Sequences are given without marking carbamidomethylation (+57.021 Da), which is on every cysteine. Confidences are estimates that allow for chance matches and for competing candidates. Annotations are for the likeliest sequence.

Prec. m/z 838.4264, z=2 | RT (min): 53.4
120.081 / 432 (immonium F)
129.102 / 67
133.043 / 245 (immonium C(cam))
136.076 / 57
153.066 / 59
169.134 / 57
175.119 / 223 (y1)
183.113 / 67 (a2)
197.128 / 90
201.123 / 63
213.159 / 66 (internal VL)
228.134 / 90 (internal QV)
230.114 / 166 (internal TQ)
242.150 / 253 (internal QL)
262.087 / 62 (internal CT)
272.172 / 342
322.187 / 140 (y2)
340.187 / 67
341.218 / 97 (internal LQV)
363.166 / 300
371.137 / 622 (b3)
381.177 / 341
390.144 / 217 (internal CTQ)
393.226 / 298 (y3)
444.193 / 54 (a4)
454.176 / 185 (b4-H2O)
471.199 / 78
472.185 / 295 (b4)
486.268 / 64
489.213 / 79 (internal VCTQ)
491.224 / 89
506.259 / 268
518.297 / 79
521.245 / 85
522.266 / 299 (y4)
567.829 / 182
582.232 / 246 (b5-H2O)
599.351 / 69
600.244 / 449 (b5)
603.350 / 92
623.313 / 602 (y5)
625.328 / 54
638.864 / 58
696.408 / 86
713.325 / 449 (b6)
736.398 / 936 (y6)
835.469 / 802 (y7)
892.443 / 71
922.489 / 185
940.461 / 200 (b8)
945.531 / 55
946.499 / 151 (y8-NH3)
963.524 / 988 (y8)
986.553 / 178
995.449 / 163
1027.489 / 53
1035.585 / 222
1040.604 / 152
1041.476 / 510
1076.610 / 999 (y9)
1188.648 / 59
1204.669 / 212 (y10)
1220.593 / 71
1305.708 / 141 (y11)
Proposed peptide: [-17.0265]-QVCTQLQVLTEAFR (confidence 99%)
Formula: C73H118N20O23S
Intensity explained: 70%
Protein match: Peflin (PEF1, Q9UBV8)
Residues whose order the peaks leave open: Q1-C3

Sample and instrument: Sample: Homo sapiens. Conditions of this sample: run type: fraction series; strain: Hep3B; material: cells; health: hepatocellular carcinoma; method: Q Exactive, data-dependent LC-MS/MS; fraction: fraction 15. Spectra were acquired by HCD fragmentation.